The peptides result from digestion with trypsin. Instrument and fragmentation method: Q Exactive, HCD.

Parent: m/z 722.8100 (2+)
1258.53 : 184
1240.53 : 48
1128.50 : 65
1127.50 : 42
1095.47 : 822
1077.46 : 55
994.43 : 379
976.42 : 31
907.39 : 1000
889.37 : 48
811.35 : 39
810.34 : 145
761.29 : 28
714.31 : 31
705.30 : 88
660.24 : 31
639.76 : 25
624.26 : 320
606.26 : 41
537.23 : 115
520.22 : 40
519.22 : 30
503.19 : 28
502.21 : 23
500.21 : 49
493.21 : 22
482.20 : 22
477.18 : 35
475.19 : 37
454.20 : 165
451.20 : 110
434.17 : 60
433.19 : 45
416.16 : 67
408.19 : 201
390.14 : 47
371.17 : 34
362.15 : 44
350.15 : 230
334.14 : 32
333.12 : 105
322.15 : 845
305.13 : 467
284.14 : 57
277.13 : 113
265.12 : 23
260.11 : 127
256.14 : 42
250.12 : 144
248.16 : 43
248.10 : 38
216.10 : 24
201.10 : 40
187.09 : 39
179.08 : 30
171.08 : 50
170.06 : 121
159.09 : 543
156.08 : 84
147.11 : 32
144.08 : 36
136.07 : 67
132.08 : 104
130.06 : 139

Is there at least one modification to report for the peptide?
Yes, report carbamidomethylation on C9.

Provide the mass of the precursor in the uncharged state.
With 1.00728 as the proton mass, (m/z − 1.00728) × 2 = 1443.605 Da.

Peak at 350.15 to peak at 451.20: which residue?
It works out to 101.05, which fits threonine (T) (residue mass 101.05).

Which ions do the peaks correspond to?
147.11: y1 +K
248.16: y2 +T
408.19: y3 +C[Carbamidomethyl]
537.23: y4 +E
624.26: y5 +S
810.34: y6 +W
907.39: y7 +P
454.20: y7^2
994.43: y8 +S
1095.47: y9 +T
1258.53: y10 +Y
350.15: b2 +WY
451.20: b3 +T
519.22: y4-H2O
606.26: y5-H2O
889.37: y7-H2O
976.42: y8-H2O
1077.46: y9-H2O
1240.53: y10-H2O
433.19: b3-H2O
520.22: b4-H2O
322.15: a2
256.14: internal PW-CO
265.12: internal YT
284.14: internal PW
371.17: internal SPW
500.21: internal PWSE
660.24: internal PWSEC[Carbamidomethyl]
761.29: internal PWSEC[Carbamidomethyl]T
136.07: immonium Y
159.09: immonium W

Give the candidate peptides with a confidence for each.
WYTSPWSEC[Carbamidomethyl]TK
Confidence: 99%

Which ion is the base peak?
m/z: 907.39 | Ion: y7 | Description: the last 7 residues (PWSECTK), charge 1+

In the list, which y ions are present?
y1, y2, y3, y4, y5, y6, y7, y8, y9 and y10.